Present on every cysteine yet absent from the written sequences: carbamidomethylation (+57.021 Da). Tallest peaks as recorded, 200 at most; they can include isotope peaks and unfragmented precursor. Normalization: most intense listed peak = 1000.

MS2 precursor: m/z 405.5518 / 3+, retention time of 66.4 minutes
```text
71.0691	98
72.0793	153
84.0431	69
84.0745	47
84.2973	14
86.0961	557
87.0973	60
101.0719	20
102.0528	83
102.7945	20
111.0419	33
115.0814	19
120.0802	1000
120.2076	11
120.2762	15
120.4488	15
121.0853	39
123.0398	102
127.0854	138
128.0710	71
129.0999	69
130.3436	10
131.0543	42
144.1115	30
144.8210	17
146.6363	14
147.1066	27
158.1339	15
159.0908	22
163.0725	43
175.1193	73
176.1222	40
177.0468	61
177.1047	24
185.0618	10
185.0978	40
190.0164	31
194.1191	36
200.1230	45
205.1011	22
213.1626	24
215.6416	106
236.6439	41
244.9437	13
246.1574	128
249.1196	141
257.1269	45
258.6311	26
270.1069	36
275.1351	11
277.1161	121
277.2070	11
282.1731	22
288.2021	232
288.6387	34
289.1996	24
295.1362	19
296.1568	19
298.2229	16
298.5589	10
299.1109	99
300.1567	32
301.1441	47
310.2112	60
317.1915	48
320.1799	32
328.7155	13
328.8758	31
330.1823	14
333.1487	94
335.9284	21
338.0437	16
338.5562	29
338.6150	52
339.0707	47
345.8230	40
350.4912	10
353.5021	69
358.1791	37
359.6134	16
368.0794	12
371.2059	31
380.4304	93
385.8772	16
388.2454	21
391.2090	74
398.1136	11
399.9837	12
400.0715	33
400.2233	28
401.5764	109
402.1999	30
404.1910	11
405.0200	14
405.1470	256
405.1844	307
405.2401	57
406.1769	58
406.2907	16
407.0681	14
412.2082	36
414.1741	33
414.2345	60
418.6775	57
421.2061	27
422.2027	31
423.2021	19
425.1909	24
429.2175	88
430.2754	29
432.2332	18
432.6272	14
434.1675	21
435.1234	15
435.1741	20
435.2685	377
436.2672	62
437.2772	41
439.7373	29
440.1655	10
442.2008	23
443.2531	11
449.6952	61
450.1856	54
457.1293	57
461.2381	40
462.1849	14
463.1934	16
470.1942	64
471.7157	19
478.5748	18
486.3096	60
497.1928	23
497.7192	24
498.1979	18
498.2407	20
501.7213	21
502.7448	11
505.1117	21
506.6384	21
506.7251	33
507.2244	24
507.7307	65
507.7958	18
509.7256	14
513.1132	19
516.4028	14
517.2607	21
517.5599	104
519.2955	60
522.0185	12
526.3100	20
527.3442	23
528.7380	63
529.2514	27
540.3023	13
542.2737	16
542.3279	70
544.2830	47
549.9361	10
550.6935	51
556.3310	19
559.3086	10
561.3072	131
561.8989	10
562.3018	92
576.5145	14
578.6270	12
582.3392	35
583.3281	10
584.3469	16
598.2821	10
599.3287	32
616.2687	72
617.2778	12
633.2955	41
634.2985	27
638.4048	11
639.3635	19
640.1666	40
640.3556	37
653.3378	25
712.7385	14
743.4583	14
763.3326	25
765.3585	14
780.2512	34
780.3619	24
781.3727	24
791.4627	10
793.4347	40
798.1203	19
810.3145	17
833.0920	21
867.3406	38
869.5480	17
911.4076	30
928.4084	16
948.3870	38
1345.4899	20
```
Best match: FEQK(+43.01)GFFLR
ID confidence: very likely
Molecular formula: C58H83N15O14
Bond coverage: 6 of 8
Precursor neutral mass: 1213.634 Da
Ion assignments: 175.1193 = y1; 288.2021 = y2; 435.2685 = y3; 582.3392 = y4; 639.3635 = y5; 320.1799 = y5 2+; 277.1161 = b2; 288.6387 = b4 2+; 633.2955 = b5; 780.3619 = b6; 793.4347 = y6-NH3; 616.2687 = b5-NH3; 763.3326 = b6-NH3; 249.1196 = a2; 84.0431 = immonium E-H2O; 86.0961 = immonium L/I; 102.0528 = immonium E; 120.0802 = immonium F; 617.2778 = b5-NH3 M+1; 634.2985 = b5 M+1

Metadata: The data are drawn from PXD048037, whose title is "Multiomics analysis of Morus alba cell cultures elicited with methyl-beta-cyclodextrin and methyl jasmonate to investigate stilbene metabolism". The specimen is from Morus alba. The sample: material: suspension culture cells; extract: total protein, phenol extraction, tryptic digest. Proteins were cut into peptides with trypsin. Mass spectrometer: 6550 iFunnel Q-TOF LC/MS. Fragmentation method: CID.